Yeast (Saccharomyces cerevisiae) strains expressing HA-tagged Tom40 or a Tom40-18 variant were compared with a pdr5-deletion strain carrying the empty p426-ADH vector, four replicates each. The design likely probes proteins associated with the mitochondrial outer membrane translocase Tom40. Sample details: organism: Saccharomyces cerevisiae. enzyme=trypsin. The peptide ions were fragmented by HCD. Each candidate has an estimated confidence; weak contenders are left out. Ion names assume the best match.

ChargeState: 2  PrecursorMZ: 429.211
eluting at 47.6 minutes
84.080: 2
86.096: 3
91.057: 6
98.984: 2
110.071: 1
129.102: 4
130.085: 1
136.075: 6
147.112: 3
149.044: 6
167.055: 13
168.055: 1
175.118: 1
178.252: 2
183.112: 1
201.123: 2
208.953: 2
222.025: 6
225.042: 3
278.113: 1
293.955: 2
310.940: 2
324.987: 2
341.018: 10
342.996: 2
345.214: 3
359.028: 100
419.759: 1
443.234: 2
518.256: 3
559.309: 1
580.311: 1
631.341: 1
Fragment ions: 147.112 y1 +K, 580.311 y5, 278.113 b2 +YN, 129.102 y1-H2O, 130.085 y1-NH3, 84.080 immonium K-NH3, 136.075 immonium Y
Best candidate: YNYAAQK
Probability: 80%
Other candidates: none of these (20%)
Precursor neutral mass: 856.407 Da